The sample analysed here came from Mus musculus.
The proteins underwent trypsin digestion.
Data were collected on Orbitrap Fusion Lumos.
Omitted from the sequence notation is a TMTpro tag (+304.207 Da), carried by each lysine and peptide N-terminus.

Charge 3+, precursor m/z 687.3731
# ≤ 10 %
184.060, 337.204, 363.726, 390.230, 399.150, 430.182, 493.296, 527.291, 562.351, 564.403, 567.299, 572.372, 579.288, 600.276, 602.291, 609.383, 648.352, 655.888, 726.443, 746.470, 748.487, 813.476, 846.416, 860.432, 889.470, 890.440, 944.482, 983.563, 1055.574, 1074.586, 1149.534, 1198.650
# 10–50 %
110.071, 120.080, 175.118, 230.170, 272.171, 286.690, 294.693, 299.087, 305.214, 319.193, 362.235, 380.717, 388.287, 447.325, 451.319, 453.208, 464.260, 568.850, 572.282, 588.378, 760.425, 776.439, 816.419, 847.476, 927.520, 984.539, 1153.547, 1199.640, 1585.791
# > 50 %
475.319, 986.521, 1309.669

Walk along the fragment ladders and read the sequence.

Neutral precursor mass: 2059.097 Da, from m/z 687.3731 at charge 3+.

Reading the y ions from the C-terminus, with water plus a proton (19.018) as the start:
y1 451.319: +432.301 = K(+304.21)
y2 588.378: +137.059 = H
y4 760.425: +172.047 = tentatively D + G, order unknown
y5 889.470: +129.045 = E
y6 986.521: +97.051 = P
y(n) 1585.791: +599.270 = a gap (residues unknown)
Between the last y ion and the whole peptide (MH+): 474.31 = tentatively A + V, or G + L/I, after taking off the terminal +304.21, order unknown

b series, N-terminal residue first, counted from a proton (1.007):
b1 362.235: +361.228 = G with the terminal +304.21
b2 475.319: +113.084 = L/I
b3 572.372: +97.053 = P
b5 726.443: +154.071 = tentatively G + P, order unknown
b6 813.476: +87.033 = S
b7 927.520: +114.044 = N
b8 1074.586: +147.066 = F

Sequence with mass gaps: GLP{154.071}SNFPE{172.047}HK. Each L may be isoleucine.

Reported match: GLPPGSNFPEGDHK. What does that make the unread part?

The gap of 154.071 is PG, calculated 154.074.
The gap of 172.047 is GD, calculated 172.048.
Peptide mass: 2059.098 Da (calculated).

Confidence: high
Ions assigned: {"451.319": "y1 +K", "588.378": "y2 +H", "294.693": "y2++", "760.425": "y4 +GD", "380.717": "y4++", "889.470": "y5 +E", "986.521": "y6 +P", "567.299": "y7++ +F", "1585.791": "y12", "362.235": "b1 +G", "475.319": "b2 +L", "572.372": "b3 +P", "726.443": "b5 +PG", "813.476": "b6 +S", "927.520": "b7 +N", "1074.586": "b8 +F", "447.325": "a2", "399.150": "internal-PEGD", "453.208": "internal-PPGSN", "600.276": "internal-PPGSNF", "110.071": "H immonium", "120.080": "F immonium", "305.214": "cleaved tag"}